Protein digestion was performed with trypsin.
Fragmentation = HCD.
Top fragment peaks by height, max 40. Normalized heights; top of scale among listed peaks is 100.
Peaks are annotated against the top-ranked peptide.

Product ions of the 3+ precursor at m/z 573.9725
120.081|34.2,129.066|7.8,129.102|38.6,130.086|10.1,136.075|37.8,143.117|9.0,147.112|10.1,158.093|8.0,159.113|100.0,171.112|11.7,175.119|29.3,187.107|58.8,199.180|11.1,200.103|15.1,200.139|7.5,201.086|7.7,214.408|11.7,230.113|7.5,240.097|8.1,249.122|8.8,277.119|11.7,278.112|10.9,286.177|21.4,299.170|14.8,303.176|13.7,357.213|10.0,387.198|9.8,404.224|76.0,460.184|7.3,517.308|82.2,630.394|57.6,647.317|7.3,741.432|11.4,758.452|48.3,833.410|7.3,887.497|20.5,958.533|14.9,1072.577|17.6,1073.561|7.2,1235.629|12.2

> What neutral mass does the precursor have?
That works out to 1718.896 Da: (m/z − 1.00728) × 3.

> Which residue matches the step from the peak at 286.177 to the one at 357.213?
The residue matching the gap of 71.036 is alanine (A), residue mass 71.037.

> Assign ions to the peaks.
a2	159.113
y4	517.308
y3	404.224
b2	187.107
y5	630.394
y6	758.452
Y immonium	136.075
y1	175.119
b3	286.177
y7	887.497
y9	1072.577
internal-AQ	200.103
y8	958.533
internal-VAQ	299.170
y2	303.176
y10	1235.629
internal-VA	171.112
y6-17	741.432
internal-YN	278.112
b4	357.213
y3-17	387.198
internal-VA-28	143.117
y1-17	158.093
internal-AE	201.086
internal-TQ	230.113
b8	833.410

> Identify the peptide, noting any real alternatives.
* SVVAQYNAEQLITQR (prob. 99%)

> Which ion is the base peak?
Peak at m/z 159.113, assigned a2: the first 2 residues (SV), charge 1+, minus CO.

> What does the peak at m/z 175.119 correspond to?
What appears at m/z 175.119 is y1, namely the last residue (R), charge 1+.

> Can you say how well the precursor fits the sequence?
With a calculated m/z of 573.9723, the error comes to +0.3 ppm.

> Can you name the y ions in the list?
y1, y2, y3, y4, y5, y6, y7, y8, y9 and y10.